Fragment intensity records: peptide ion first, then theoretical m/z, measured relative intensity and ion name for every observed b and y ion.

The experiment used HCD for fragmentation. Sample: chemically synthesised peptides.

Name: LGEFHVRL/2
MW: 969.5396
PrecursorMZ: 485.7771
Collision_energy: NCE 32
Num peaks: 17
132.102 140 y1
171.113 310 b2
262.669 240 y4++
288.203 230 y2
300.155 250 b3
336.203 380 y5++
387.271 380 y3
400.724 90 y6++
420.230 150 b7++
429.235 999 y7++
447.224 20 b4
524.330 739 y4
584.283 50 b5
671.399 669 y5
683.351 20 b6
800.441 290 y6
857.463 969 y7

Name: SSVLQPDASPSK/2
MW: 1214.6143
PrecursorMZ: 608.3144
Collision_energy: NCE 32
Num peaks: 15
147.113 10 y1
175.071 50 b2
234.145 10 y2
274.140 250 b3
331.198 200 y3
351.177 20 y7++
387.224 120 b4
418.230 70 y4
489.267 110 y5
515.282 20 b5
604.294 30 y6
701.346 999 y7
829.405 110 y8
942.489 190 y9
1041.557 20 y10

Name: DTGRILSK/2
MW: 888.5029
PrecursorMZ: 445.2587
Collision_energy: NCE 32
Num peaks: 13
147.113 599 y1
217.082 120 b2
234.145 659 y2
272.148 40 b5++
347.229 110 y3
387.745 999 y7++
430.204 420 b4
460.313 50 y4
543.289 460 b5
656.373 839 b6
673.436 629 y6
743.405 559 b7
774.483 50 y7

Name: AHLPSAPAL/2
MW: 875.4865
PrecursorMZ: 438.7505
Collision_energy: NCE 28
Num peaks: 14
132.102 310 y1
203.139 40 y2
209.103 150 b2
289.158 10 b6++
300.192 430 y3
322.187 529 b3
337.685 160 b7++
371.229 20 y4
373.203 20 b8++
419.240 10 b4
506.272 50 b5
577.309 999 b6
674.362 20 b7
745.399 290 b8

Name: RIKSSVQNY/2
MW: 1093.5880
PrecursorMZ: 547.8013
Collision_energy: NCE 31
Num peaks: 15
182.081 490 y1
270.192 170 b2
296.124 799 y2
336.214 70 b6++
398.287 220 b3
400.243 509 b7++
424.183 160 y3
457.264 669 b8++
485.319 70 b4
523.251 20 y4
572.352 110 b5
671.420 549 b6
799.478 999 b7
825.410 20 y7
913.521 110 b8